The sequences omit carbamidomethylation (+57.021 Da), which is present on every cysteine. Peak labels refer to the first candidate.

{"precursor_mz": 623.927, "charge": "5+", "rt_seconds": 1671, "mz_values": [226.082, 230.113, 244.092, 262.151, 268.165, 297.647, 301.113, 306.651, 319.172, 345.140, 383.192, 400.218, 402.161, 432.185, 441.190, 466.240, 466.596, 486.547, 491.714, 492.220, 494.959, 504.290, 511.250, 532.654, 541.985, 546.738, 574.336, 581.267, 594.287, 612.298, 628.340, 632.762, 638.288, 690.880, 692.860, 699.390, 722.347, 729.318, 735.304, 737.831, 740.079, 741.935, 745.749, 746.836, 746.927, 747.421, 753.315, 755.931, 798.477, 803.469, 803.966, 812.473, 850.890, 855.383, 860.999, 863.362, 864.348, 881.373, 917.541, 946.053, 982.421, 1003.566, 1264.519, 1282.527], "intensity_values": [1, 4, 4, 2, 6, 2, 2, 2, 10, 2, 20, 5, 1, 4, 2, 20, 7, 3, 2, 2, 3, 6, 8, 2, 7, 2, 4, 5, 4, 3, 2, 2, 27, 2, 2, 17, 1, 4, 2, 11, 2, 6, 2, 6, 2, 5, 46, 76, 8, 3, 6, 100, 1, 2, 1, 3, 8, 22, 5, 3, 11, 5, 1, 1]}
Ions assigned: 262.151 y2 +SR; 319.172 y3 +G; 466.240 y4 +F; 581.267 y5 +D; 638.288 y6 +G; 753.315 y7 +D; 881.373 y8 +Q; 441.190 y8²⁺; 982.421 y9 +T; 491.714 y9²⁺; 1282.527 y12 +GDQ; 746.836 y14²⁺ +PL; 699.390 b12²⁺; 466.596 b12³⁺; 755.931 b13²⁺ +L; 504.290 b13³⁺; 812.473 b14²⁺ +L; 541.985 b14³⁺; 860.999 b15²⁺ +P; 574.336 b15³⁺; 917.541 b16²⁺ +L; 946.053 b17²⁺ +G; 1003.566 b18²⁺ +D; 745.749 b20³⁺ +QT; 735.304 y7-H2O; 863.362 y8-H2O; 864.348 y8-NH3; 432.185 y8-H2O²⁺; 546.738 y10-H2O²⁺; 1264.519 y12-H2O; 632.762 y12-H2O²⁺; 737.831 y14-H2O²⁺; 690.880 b12-NH3²⁺; 746.927 b13-H2O²⁺; 747.421 b13-NH3²⁺; 803.469 b14-H2O²⁺; 803.966 b14-NH3²⁺; 230.113 QT internal; 244.092 DQ internal; 268.165 PLG internal; 301.113 GDQ internal; 345.140 DQT internal; 383.192 PLGD internal; 402.161 GDQT internal; 511.250 PLGDQ internal; 612.298 PLGDQT internal; 492.220 y9²⁺ isotope
Leading candidate: KKEKEVVVRADDLLPLGDQTQDGDFGSR (high)
Modifications: none; Molecular formula: C133H219N39O47; Theoretical neutral mass: 3114.5946 Da; Intensity explained: 91%; Bonds covered: 15 of 27; Protein: U4/U6.U5 tri-snRNP-associated protein 1 (SART1, O43290); Location: 411-438; Protein's organism: Homo sapiens

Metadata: organism=Homo sapiens. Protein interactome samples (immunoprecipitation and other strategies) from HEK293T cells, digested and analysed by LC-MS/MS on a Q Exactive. Recorded for this sample: strain: HEK293T; material: cells. The peptides result from digestion with trypsin. The experiment used HCD for fragmentation.